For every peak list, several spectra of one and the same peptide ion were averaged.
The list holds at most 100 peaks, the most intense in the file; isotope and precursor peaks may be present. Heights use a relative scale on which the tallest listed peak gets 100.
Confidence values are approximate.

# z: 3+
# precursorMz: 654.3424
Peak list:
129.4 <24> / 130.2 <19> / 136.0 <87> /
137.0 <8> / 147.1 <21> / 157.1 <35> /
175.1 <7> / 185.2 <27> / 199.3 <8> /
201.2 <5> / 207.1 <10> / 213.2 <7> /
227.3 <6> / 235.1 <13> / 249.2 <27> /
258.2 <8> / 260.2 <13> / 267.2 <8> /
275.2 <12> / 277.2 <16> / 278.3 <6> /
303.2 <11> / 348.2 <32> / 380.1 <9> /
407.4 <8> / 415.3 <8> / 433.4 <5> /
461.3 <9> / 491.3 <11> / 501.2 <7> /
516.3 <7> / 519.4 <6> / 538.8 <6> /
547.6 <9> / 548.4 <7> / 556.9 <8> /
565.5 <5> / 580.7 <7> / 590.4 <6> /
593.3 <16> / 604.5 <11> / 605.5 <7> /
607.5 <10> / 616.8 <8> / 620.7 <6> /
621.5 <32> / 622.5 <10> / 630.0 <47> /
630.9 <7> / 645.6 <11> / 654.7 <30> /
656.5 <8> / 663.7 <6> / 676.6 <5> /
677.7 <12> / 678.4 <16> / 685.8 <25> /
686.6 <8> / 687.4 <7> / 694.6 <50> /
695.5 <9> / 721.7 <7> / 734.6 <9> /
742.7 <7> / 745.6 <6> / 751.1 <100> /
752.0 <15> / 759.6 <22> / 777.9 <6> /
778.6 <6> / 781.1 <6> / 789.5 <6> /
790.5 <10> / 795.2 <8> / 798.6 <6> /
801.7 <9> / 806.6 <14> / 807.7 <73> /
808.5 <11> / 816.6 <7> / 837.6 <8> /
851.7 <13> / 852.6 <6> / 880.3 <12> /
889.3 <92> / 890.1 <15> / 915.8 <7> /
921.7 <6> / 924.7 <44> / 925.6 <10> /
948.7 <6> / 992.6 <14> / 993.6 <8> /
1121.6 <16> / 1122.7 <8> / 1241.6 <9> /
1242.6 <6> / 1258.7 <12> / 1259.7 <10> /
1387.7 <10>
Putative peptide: LAYLIEHEADRNEFLK
Confidence: 0.99
Other possibilities: nothing close
Formula: C89H137N23O27
Calculated mass: 1960.0054 Da
Explained intensity: 53%
Bonds covered: 13 of 15
Annotation: 136.0 Imm-Y, 147.1 y1, 157.1 a2, 185.2 b2, 260.2 y2, 348.2 b3, 407.4 y3, 461.3 b4, 593.3 y14+++, 616.8 y15+++, 630.0 y10++, 656.5 b11++, 694.6 y11++, 751.1 y12++, 777.9 b13++, 789.5 y6-NH3, 806.6 y6, 807.7 y13++, 851.7 b14++, 889.3 y14++, 924.7 y15++, 992.6 y8, 993.6 y8 isotope, 1121.6 y9, 1122.7 y9 isotope, 1241.6 y10-NH3, 1242.6 y10-NH3 isotope, 1258.7 y10, 1259.7 y10 isotope, 1387.7 y11

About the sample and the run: The origin of the sample is Zea mays. Fragment ions were generated by HCD. MS2 resolution: low (0.5 m/z tolerance).